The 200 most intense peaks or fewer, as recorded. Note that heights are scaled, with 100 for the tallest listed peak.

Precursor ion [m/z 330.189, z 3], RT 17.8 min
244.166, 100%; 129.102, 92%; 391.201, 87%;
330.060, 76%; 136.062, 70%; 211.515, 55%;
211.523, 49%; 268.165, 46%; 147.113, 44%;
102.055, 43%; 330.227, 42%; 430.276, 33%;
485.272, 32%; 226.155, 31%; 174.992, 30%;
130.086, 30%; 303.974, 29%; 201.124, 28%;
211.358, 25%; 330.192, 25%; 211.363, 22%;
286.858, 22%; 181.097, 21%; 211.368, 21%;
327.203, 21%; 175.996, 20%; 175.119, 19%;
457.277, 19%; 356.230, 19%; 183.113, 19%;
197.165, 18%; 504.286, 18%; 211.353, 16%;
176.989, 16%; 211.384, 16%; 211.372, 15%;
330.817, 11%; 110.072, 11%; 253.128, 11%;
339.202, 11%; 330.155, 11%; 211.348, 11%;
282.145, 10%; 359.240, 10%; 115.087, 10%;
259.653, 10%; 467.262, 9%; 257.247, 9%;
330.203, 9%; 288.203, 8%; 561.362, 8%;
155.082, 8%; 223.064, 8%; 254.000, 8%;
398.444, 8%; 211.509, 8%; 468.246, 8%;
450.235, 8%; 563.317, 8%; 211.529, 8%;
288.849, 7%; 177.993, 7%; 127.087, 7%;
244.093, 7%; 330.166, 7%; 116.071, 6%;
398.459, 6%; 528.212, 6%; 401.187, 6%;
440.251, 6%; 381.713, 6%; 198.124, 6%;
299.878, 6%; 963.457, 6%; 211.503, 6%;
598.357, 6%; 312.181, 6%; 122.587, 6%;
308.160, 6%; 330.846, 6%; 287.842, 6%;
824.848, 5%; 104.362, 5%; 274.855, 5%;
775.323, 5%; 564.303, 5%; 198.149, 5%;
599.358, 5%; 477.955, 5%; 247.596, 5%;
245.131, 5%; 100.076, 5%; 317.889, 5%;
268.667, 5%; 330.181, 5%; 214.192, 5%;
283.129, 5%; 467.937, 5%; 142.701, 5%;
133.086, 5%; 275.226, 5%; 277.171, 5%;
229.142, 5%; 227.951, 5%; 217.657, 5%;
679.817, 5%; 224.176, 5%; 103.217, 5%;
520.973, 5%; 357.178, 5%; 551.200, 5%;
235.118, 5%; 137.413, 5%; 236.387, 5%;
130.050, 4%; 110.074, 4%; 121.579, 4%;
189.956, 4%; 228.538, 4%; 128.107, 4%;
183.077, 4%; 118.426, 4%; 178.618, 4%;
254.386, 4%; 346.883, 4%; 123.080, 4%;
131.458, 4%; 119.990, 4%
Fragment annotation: y1 +K (147.113) | y2 +P (244.166) | y2²⁺ (122.587) | y3 +M[Oxidation] (391.201) | y4 +L (504.286) | b3 +KIN (356.230) | b3²⁺ (178.618) | b4 +E (485.272) | b5 +L (598.357) | y1-H2O (129.102) | y1-NH3 (130.086) | y2-H2O (226.155) | y3-CH4SO (327.203) | y5-H2O²⁺ (308.160) | b2-H2O (224.176) | b3-NH3 (339.202) | b4-H2O (467.262) | b4-NH3 (468.246) | a2 (214.192) | a4 (457.277) | internal INE (357.178) | immonium E (102.055)
Sequences that fit:
- KINELM[Oxidation]PK, 99%
PTMs: oxidation on M6; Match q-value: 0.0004; Protein's organism: Mus musculus

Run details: The sample analysed here came from Mus musculus. Conditions of this sample: material: brain hemisphere dissociated cells; genotype: wild type (R6/2 littermate); treatment: not cross-linked; extract: oligo(dT) pull-down of RNA-bound peptides; method: Q Exactive HF, C18 nanoLC, DDA. The protein sample was treated with trypsin for digestion. Fragmented by HCD.